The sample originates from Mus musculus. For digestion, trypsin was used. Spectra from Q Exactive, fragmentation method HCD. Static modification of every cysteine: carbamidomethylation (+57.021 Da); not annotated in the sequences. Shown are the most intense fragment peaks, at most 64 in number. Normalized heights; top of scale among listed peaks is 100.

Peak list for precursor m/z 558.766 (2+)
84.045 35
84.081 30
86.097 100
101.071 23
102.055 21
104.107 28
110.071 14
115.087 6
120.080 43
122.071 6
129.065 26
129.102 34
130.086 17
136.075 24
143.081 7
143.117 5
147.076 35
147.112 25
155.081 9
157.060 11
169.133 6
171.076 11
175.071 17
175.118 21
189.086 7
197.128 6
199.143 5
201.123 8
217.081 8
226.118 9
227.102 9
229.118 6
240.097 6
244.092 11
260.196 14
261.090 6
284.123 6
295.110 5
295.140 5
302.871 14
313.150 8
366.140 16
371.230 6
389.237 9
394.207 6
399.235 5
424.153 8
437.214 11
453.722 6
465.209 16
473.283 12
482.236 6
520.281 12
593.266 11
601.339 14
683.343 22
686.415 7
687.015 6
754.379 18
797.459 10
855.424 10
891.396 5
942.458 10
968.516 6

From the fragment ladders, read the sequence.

The 2+ precursor ion, m/z 558.766, has neutral mass 1115.517 Da.

For the y series, read from the C-terminus and start from water plus a proton (19.018):
y1 147.112: +128.094 = K
y2 260.196: +113.084 = L/I
y3 389.237: +129.041 = tentatively E
y4 520.281: +131.044 = M
y5 683.343: +163.062 = Y
y6 754.379: +71.036 = A
y7 855.424: +101.045 = T
y8 942.458: +87.034 = S
Last y ion to MH+: 174.07 = tentatively S + S

Putting the steps together: [174.07]STAYM[129.041]LK. This is not a full sequence. Any L could be I.

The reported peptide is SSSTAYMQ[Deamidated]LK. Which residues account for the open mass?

174.07: SS, 174.064 by calculation
129.041: Q[Deamidated], 129.043 by calculation
Calculated mass 1115.517 Da; observed 1115.517 Da.

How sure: 0.99
Peak labels:
* 86.097 = L/I immonium
* 147.076 = a2+
* 129.102 = y1-H2O+
* 84.081 = K-NH3 immonium
* 147.112 = y1+
* 136.075 = Y immonium
* 683.343 = y5+
* 754.379 = y6+
* 130.086 = y1-NH3+
* 175.071 = b2+
* 260.196 = y2+
* 520.281 = y4+
* 244.092 = b3-H2O+
* 157.060 = b2-H2O+
* 942.458 = y8+
* 855.424 = y7+
* 389.237 = y3+
* 424.153 = internal YMQ[Deamidated]
* 371.230 = y3-H2O+